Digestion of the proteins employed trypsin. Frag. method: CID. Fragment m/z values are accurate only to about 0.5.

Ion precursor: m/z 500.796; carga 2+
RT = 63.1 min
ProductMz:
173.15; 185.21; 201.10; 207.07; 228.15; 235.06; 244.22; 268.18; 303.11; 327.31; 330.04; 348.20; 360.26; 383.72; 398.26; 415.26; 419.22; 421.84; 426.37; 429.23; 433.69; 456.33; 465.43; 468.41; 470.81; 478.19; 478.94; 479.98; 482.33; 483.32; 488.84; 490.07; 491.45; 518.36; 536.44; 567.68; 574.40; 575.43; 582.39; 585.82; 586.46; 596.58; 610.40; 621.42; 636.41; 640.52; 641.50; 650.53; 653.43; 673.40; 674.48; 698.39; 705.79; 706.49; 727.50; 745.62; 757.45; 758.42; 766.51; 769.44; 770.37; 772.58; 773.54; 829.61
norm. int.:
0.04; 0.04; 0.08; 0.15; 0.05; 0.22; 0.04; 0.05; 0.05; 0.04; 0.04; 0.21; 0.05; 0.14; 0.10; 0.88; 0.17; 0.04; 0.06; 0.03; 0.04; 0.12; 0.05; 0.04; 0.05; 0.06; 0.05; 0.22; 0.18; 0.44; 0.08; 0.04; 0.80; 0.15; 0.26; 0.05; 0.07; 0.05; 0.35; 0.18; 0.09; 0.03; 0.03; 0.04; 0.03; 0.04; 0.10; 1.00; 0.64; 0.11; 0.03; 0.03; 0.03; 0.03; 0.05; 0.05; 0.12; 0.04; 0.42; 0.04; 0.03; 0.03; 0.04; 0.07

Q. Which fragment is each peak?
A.
y2 +PK	244.22
y5 +PAA	483.32
y6 +V	582.39
y7 +A	653.43
y8 +L	766.51
y8^2	383.72
b2 +AY	235.06
b3 +L	348.20
b4 +A	419.22
b5 +V	518.36
b8 +PAA	757.45
y7-17	636.41
a2	207.07
p-18^2	491.45
b8 13C	758.42

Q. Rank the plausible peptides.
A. AYLAVPAAPK [high, 99%]